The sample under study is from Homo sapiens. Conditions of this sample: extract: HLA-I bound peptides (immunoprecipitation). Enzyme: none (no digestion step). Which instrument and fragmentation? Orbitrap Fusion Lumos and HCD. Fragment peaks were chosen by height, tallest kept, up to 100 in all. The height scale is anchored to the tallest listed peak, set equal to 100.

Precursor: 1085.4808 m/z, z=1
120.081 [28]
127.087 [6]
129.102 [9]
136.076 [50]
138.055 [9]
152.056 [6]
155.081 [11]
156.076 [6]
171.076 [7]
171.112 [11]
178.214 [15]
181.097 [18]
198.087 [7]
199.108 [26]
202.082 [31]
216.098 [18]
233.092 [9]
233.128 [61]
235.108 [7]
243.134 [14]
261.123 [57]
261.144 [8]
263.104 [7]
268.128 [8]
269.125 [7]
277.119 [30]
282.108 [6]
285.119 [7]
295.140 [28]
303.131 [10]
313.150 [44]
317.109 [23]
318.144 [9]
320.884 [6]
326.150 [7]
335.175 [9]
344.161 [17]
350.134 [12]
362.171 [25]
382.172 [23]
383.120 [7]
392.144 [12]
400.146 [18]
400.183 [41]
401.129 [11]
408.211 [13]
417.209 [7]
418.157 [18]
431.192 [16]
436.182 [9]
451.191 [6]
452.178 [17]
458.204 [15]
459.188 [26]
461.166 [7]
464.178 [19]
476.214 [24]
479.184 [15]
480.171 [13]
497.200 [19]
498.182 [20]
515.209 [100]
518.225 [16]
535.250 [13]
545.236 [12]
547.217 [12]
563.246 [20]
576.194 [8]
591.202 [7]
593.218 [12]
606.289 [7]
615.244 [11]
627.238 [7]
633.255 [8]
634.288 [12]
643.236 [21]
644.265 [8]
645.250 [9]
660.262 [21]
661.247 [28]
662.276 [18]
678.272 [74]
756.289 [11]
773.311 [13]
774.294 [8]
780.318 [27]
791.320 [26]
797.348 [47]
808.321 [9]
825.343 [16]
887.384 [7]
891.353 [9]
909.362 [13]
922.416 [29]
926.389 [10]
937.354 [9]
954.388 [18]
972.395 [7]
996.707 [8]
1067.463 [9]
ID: YPTNSDFEL
Certainty: 0.99
Molecular formula: C49H68N10O18
Theoretical neutral mass: 1084.4713 Da
Precursor mass error: +2.0 ppm
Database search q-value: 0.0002
Species: Homo sapiens
Order not shown by the fragments: none
Identified fragments:
120.081	imm(F)
136.076	imm(Y)
233.128	a2
243.134	y2-H2O
261.123	b2
261.144	y2
285.119	TNS-H2O internal
295.140	PTN-H2O internal
303.131	TNS internal
313.150	PTN internal
317.109	NSD internal
350.134	SDF internal
362.171	b3
392.144	DFE internal
400.183	PTNS internal
408.211	y3
418.157	TNSD internal
458.204	b4-H2O
459.188	b4-NH3
464.178	NSDF internal
476.214	b4
515.209	PTNSD internal
535.250	a5
545.236	b5-H2O
563.246	b5
660.262	b6-H2O
661.247	b6-NH3
662.276	PTNSDF internal
678.272	b6
797.348	a7
808.321	b7-NH3
825.343	b7
922.416	y8
926.389	a8
937.354	b8-NH3
954.388	b8
1067.463	precursor-H2O